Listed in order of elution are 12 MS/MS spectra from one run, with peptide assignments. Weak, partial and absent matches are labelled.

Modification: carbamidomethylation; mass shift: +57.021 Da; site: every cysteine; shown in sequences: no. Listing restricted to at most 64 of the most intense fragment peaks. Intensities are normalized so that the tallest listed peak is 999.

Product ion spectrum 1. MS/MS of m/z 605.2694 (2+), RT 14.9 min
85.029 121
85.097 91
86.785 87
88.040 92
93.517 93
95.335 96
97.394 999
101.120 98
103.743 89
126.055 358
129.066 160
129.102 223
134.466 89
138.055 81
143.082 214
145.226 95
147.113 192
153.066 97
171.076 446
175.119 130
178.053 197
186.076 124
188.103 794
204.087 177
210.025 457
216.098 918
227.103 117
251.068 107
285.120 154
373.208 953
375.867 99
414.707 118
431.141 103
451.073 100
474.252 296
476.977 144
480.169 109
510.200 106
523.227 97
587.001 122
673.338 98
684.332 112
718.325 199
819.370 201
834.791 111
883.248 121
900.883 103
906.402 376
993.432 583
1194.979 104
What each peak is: 147.113 is y1, 373.208 is y3, 474.252 is y4, 718.325 is y6, 819.370 is y7, 906.402 is y8, 993.432 is y9, 216.098 is b2, 129.102 is y1-H2O, 285.120 is b3-H2O, 188.103 is a2, 227.103 is internal PE, 88.040 is imm. D
Match: NTSSTEDTPEK with an M+1 precursor
Posterior probability: 99%
Source protein: RanBD1 domain-containing protein (PLOB_00019629, A0ABN8NIC3)

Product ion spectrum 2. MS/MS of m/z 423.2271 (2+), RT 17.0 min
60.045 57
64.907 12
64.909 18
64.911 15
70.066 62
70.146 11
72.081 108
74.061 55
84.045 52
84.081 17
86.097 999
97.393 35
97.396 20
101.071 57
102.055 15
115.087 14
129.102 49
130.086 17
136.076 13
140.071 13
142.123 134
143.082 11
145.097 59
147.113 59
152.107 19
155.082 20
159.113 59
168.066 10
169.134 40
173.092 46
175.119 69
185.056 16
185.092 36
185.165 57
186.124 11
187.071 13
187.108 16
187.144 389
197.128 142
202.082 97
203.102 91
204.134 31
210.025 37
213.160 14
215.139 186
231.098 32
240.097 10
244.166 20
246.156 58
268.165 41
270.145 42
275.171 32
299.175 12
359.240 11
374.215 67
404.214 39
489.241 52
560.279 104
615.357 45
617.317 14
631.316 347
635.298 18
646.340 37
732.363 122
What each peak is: 175.119 is y1, 246.156 is y2, 374.215 is y3, 489.241 is y4, 560.279 is y5, 631.316 is y6, 732.363 is y7, 215.139 is b2, 197.128 is b2-H2O, 268.165 is b3-H2O, 187.144 is a2, 115.087 is internal AA-CO, 143.082 is internal AA, 145.097 is internal TA-CO, 155.082 is internal TA-H2O, 173.092 is internal TA, 187.071 is internal AD, 74.061 is imm. T, 84.045 is imm. Q-NH3, 86.097 is imm. L/I, 101.071 is imm. Q
Match: ITAADQAR
Posterior probability: 85%
Other contenders: TLAADGAAR, probability 10%
Different peptides fit this precursor.
Source protein: Glucosidase 2 subunit beta (PLOB_00034716, A0ABN8P2F2)

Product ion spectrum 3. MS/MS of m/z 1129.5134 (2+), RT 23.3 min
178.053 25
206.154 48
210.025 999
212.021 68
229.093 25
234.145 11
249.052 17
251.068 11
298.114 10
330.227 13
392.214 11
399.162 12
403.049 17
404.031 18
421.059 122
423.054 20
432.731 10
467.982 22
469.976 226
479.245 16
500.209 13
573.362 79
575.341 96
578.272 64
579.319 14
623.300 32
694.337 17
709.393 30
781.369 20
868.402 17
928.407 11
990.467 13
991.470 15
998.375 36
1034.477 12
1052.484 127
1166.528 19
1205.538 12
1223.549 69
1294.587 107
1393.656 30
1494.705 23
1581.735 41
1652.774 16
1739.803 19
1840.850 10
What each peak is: 234.145 is y2, 392.214 is y4, 479.245 is y5, 623.300 is y7, 694.337 is y8, 781.369 is y9, 868.402 is y10, 1052.484 is y12, 1166.528 is y13, 1223.549 is y14, 1294.587 is y15, 1393.656 is y16, 1494.705 is y17, 1581.735 is y18, 1652.774 is y19, 1739.803 is y20, 1840.850 is y21, 229.093 is b2, 1034.477 is b11, 1205.538 is b13, 298.114 is b3-H2O, 399.162 is b4-H2O, 500.209 is b5-H2O
Match: NNSTTSASTVAGNPSSSAGSSGTSK with an M+1 precursor
Posterior probability: 99%
Source protein: Serine/threonine protein phosphatase 2A regulatory subunit (PLOB_00020454, A0ABN8NJ80)

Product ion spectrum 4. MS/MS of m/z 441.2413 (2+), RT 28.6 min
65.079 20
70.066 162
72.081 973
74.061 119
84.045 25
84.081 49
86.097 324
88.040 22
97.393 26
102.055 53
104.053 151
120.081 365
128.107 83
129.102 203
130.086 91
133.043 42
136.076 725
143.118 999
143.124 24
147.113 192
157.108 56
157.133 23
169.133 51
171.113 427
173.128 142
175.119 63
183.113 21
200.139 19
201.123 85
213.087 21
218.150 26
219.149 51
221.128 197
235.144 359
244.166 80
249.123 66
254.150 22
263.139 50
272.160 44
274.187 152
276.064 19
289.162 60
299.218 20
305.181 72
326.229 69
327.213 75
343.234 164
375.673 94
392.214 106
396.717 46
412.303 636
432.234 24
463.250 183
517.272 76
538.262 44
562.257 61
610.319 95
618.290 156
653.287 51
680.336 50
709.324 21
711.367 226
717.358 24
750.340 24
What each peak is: 147.113 is y1, 218.150 is y2, 305.181 is y3, 392.214 is y4, 463.250 is y5, 610.319 is y6, 711.367 is y7, 171.113 is b2, 272.160 is b3, 129.102 is y1-H2O, 130.086 is y1-NH3, 200.139 is y2-H2O, 201.123 is y2-NH3, 396.717 is y8-H2O++, 254.150 is b3-H2O, 717.358 is b8-H2O, 143.118 is a2, 244.166 is a3, 432.234 is p-H2O++, 221.128 is internal TF-CO, 249.123 is internal TF, 72.081 is imm. V, 74.061 is imm. T, 84.081 is imm. K-NH3, 120.081 is imm. F
Match: AVTFASSAK
Posterior probability: 99%
Source protein: VWFA domain-containing protein (PLOB_00043972, A0ABN8PIT9)

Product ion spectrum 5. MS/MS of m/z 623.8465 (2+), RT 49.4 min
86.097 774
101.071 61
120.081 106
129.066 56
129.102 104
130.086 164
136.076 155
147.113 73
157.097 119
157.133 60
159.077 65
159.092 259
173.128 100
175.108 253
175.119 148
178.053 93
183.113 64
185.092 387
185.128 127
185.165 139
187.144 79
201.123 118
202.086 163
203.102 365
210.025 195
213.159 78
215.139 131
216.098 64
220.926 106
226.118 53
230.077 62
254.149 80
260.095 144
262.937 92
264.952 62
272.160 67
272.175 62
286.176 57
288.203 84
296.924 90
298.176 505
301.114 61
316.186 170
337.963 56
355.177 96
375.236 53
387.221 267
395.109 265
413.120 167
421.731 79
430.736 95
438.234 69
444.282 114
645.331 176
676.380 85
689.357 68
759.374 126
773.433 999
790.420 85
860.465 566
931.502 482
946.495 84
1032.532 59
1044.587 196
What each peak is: 175.119 is y1, 375.236 is y3, 676.380 is y6, 773.433 is y7, 860.465 is y8, 430.736 is y8++, 931.502 is y9, 1044.587 is y10, 203.102 is b2, 316.186 is b3, 387.221 is b4, 759.374 is b8, 421.731 is y8-H2O++, 185.092 is b2-H2O, 298.176 is b3-H2O, 175.108 is a2, 157.133 is internal LA-CO, 159.077 is internal AS, 173.128 is internal VT-CO, 183.113 is internal VT-H2O, 185.128 is internal LA, 185.165 is internal IV-CO, 187.144 is internal TL-CO, 201.123 is internal VT, 213.159 is internal IV, 215.139 is internal TL, 254.149 is internal LAS-H2O, 272.160 is internal LAS, 286.176 is internal TLA, 86.097 is imm. L/I
Match: TTLASPGMIVTR
Posterior probability: 99%

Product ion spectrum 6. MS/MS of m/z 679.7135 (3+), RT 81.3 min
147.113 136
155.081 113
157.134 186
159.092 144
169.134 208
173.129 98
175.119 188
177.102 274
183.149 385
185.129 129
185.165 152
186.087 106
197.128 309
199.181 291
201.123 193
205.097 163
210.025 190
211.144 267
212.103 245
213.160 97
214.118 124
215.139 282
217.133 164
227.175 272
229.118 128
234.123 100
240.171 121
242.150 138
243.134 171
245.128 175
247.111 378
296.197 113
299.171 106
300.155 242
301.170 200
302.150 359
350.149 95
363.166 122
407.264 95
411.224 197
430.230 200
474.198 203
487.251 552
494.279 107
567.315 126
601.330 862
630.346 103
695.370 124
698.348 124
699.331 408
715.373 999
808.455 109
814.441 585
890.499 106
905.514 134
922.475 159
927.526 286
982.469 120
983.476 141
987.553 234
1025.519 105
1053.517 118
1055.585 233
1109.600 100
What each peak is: 175.119 is y1, 601.330 is y5, 301.170 is y5++, 715.373 is y6, 814.441 is y7, 927.526 is y8, 1055.585 is y9, 205.097 is b2, 302.150 is b3, 1109.600 is b11, 487.251 is y4-NH3, 698.348 is y6-NH3, 494.279 is b5-H2O, 177.102 is a2, 296.197 is internal PVV, 407.264 is internal PLPV, 411.224 is internal PVVD, 567.315 is internal PVVDGV
Match: GFPLPVVDGVQLVNPEVTR with an M+1 precursor
Posterior probability: 90%
Source protein: Bactericidal permeability-increasing protein (PLOB_00025094, A0ABN8MVX2)

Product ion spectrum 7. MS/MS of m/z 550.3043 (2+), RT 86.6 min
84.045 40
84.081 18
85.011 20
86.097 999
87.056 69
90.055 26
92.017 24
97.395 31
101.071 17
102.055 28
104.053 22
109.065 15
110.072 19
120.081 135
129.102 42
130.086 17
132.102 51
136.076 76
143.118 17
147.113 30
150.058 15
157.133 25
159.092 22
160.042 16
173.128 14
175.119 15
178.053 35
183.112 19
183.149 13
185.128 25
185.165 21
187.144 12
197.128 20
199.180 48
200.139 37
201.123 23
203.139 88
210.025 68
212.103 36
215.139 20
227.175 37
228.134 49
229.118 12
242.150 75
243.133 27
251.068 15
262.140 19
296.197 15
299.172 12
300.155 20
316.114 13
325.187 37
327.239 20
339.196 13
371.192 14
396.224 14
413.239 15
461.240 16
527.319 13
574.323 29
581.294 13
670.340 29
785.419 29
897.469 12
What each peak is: 90.055 is y1, 203.139 is y2, 242.150 is b3, 670.340 is b7, 897.469 is b9, 185.128 is y2-H2O, 299.172 is y3-H2O, 300.155 is y3-NH3, 413.239 is y4-NH3, 581.294 is b6-H2O, 101.071 is a2, 199.180 is internal LL-CO, 200.139 is internal LN-CO, 215.139 is internal LE-CO, 227.175 is internal LL, 228.134 is internal LN, 243.133 is internal LE, 316.114 is internal EDA, 84.045 is imm. E-H2O, 86.097 is imm. L/I, 87.056 is imm. N, 102.055 is imm. E
Match: AGLLEDALNLA
Posterior probability: 50%

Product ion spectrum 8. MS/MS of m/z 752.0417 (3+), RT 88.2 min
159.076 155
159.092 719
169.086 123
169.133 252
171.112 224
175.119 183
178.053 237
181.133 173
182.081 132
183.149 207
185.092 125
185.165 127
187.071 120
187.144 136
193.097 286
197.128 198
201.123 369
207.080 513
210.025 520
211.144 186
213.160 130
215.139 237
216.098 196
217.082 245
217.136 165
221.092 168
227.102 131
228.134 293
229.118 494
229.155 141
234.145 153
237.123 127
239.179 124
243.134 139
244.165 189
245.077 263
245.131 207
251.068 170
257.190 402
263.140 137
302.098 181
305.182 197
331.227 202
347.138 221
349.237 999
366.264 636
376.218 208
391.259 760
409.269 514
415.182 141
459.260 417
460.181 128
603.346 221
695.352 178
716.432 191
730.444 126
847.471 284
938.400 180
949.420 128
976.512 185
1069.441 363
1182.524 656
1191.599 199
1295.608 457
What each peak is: 234.145 is y2, 305.182 is y3, 376.218 is y4, 603.346 is y6, 716.432 is y7, 847.471 is y8, 976.512 is y9, 1191.599 is y11, 221.092 is b2, 949.420 is b9, 193.097 is a2
Match: GYTNVDALDISQEMLNLAASK with an M+1 precursor
Posterior probability: 90%
Source protein: Methyltransferase type 11 domain-containing protein (PLOB_00034782, A0ABN8P2K6)

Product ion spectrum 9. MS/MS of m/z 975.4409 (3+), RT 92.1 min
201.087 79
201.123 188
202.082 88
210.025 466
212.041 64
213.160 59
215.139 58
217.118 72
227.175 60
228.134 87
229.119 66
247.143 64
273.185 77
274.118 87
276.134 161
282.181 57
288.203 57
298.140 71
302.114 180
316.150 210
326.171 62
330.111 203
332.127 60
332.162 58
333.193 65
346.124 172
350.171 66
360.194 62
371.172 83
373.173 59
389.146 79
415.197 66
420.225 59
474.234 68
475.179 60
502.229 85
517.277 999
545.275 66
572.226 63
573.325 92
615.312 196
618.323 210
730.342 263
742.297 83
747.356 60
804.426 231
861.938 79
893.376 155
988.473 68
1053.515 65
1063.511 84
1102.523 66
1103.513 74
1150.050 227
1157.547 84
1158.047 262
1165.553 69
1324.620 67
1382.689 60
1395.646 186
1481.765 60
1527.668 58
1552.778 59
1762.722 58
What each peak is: 333.193 is y2, 420.225 is y3, 517.277 is y4, 618.323 is y5, 1324.620 is y11, 1395.646 is y12, 360.194 is b3, 474.234 is b4, 545.275 is b5, 1102.523 is b11, 1527.668 is b14, 298.140 is internal DSL-H2O, 316.150 is internal DSL, 371.172 is internal PSW
Match: M[Oxidation]VINALNSGADMYMADFEDSLTPSWK with an M+2 precursor
Posterior probability: 90%
Source protein: malate synthase (PLOB_00011250, A0ABN8NE46)

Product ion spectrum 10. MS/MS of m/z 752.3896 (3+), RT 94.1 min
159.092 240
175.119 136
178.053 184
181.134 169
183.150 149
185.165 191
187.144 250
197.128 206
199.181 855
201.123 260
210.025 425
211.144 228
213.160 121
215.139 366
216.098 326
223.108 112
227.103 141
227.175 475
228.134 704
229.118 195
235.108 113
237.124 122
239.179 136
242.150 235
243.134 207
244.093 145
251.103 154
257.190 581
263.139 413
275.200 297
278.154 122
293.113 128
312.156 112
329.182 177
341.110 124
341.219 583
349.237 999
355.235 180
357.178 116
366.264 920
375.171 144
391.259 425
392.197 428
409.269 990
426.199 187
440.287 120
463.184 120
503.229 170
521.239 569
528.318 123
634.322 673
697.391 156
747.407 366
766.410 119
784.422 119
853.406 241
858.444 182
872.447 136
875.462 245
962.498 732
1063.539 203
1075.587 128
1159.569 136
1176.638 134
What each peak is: 278.154 is y2, 392.197 is y3, 521.239 is y4, 634.322 is y5, 747.407 is y6, 227.175 is b2, 355.235 is b3, 697.391 is b7, 784.422 is b8, 375.171 is y3-NH3, 503.229 is y4-H2O, 858.444 is y7-H2O, 766.410 is b8-H2O, 1159.569 is b11-H2O, 199.181 is a2, 357.178 is internal LEN
Match: IIQGDGISYETLSEILENMK with an M+2 precursor
Posterior probability: 90%
Source protein: Nicotinamide phosphoribosyltransferase (PLOB_00018908, A0ABN8NMP8)

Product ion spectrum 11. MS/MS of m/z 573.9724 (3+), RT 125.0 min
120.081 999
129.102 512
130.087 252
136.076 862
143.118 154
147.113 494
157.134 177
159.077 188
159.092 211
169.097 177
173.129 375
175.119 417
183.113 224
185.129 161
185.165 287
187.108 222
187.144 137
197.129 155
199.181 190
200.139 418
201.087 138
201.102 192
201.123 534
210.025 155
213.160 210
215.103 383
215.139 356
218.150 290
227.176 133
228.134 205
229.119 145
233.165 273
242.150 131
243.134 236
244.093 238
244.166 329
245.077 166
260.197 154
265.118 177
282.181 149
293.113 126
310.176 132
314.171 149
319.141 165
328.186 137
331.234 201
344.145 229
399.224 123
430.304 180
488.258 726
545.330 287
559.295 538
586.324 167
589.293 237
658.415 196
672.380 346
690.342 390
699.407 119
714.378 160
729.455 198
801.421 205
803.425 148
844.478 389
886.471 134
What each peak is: 147.113 is y1, 218.150 is y2, 331.234 is y3, 430.304 is y4, 545.330 is y5, 658.415 is y6, 729.455 is y7, 844.478 is y8, 201.123 is b2, 129.102 is y1-H2O, 130.087 is y1-NH3, 200.139 is y2-H2O, 801.421 is y15-H2O++, 183.113 is b2-H2O, 282.181 is b3-H2O, 173.129 is a2, 328.186 is internal LDV, 399.224 is internal ALDV
Match: VTVCSSLQDALDVLAK with an M+1 precursor
Posterior probability: 99%
Source protein: dihydrofolate reductase (PLOB_00031405, A0ABN8NWB1)

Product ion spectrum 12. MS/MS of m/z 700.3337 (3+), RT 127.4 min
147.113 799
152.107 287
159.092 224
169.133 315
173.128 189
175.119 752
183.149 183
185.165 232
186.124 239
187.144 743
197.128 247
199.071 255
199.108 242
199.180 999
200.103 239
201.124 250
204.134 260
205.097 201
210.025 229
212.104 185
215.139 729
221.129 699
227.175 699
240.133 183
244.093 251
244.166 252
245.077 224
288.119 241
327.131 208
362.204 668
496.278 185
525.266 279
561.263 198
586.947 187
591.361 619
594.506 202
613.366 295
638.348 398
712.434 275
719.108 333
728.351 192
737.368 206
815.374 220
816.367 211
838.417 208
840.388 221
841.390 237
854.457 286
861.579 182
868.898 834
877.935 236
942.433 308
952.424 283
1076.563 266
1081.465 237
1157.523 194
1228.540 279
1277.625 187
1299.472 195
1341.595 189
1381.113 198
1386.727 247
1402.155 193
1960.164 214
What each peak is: 147.113 is y1, 204.134 is y2, 525.266 is y5, 638.348 is y6, 1076.563 is y10, 1277.625 is y12, 840.388 is y16++, 942.433 is y18++, 215.139 is b2, 362.204 is b3, 868.898 is b16++, 186.124 is y2-H2O, 197.128 is b2-H2O, 187.144 is a2
Match: LTFGGTDENSGMLHLYSAGK with an M+1 precursor
Posterior probability: 99%
Source protein: L-dopachrome isomerase (PLOB_00017640, A0ABN8NIG0)

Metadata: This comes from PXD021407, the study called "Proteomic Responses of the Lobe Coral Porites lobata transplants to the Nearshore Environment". Organism: Porites lobata. Reciprocal transplant experiment with lobe coral colonies from a polluted nearshore site and a less polluted offshore site, testing whether the populations are locally adapted. Fragments of three colonies per population were back- or cross-transplanted for 30 days (4 origin-by-site treatments) and the coral host proteome was compared. Coral host S9 fraction in 6 M urea, centrifuged to remove zooxanthellae; reduced, alkylated, trypsin-digested; nanoLC C18 (5-35% acetonitrile, 90 min) on Q Exactive, top-20 DDA, triplicate injections, QC every 5th injection. Conditions of this sample: material: coral fragment; extract: host S9 post-mitochondrial protein fraction, tryptic digest. Cleaved with trypsin. Instrument and fragmentation method: Q Exactive, HCD.